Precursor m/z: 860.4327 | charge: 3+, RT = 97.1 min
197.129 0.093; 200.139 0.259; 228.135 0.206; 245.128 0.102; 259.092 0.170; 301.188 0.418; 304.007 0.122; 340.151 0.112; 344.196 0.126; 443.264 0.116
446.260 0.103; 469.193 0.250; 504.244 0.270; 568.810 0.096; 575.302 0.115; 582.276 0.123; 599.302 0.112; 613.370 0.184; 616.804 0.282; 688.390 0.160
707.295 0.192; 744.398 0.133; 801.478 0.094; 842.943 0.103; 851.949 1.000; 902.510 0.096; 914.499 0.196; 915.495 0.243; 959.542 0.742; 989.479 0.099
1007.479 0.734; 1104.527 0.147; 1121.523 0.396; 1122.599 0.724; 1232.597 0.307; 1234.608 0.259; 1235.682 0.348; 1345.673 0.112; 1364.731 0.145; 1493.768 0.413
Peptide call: FPVVAVMSTGNELLNPEDDLHPGK
Est. probability: 90%
Monoisotopic mass: 2578.2737 Da
Precursor mass error: +1.0 ppm
Intensity explained: 32%
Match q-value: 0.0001
Protein: Gephyrin (gphna, A0A8M9PE84)
Residues: 648-671
Protein's organism: Danio rerio
Neutral mass: 2578.276 Da
Ion assignments:
- y3+ +PGK, 301.188
- y9+, 1007.479
- y9++, 504.244
- y10+ +N, 1121.523
- y11+ +L, 1234.608
- b2+ +FP, 245.128
- b3+ +V, 344.196
- b4+ +V, 443.264
- b6+ +AV, 613.370
- b12+, 1232.597
- b13+ +L, 1345.673
- int(PEDDLH), 707.295
Another precursor seems to contribute: QVEELYGTLLELGEK (2+), giving b2+ 228.135, y4+ 446.260, y5+ 575.302, b5+ 599.302, y6+ 688.390, y9+ 959.542, y10+ 1122.599, y11+ 1235.682, y12+ 1364.731, y13+ 1493.768

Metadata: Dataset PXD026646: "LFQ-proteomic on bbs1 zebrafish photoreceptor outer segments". Sample from Danio rerio. The sample: material: photoreceptor outer segments (retina); genotype: bbs1 knockout; time: adult, 5 months; extract: sucrose gradient enriched outer segments. Protease used: trypsin. Recorded with HCD fragmentation (instrument: Q Exactive HF).